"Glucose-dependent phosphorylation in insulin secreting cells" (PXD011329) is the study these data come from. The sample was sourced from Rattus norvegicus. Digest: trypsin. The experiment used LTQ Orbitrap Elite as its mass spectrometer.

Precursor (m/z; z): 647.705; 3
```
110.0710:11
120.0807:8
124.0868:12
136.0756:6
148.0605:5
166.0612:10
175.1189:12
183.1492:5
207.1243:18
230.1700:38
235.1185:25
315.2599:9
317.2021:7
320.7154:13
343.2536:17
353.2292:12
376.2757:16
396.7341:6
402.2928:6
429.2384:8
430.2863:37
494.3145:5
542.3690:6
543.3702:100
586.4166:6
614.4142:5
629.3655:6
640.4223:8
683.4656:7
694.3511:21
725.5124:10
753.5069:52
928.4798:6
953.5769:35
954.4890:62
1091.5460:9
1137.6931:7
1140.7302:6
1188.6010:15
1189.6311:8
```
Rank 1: [TMT6plex]-SIIPLPHPVRPEDIE
Confidence in the match: near certain
Other contenders: none in contention
PTMs: a TMT 6/10/11-plex tag on the N-terminus; Calculated mass: 1940.0934 Da; Backbone bonds with an ion: 8 of 14; Protein: N-alpha-acetyltransferase 20 (Naa20, F7FBG0); Position in protein: 174-188; Neutral mass: 1940.093 Da
Matched peaks: 110.0710 -> Imm-H; 148.0605 -> y1+; 207.1243 -> internal-PH-CO; 230.1700 -> whole tag; 235.1185 -> internal-PH; 317.2021 -> b1+; 353.2292 -> internal-PVR; 402.2928 -> a2+; 430.2863 -> b2+; 494.3145 -> b7++; 543.3702 -> b3+; 640.4223 -> b4+; 694.3511 -> internal-PVRPED; 725.5124 -> a5+; 753.5069 -> b5+; 954.4890 -> y8+; 1091.5460 -> y9+; 1188.6010 -> y10+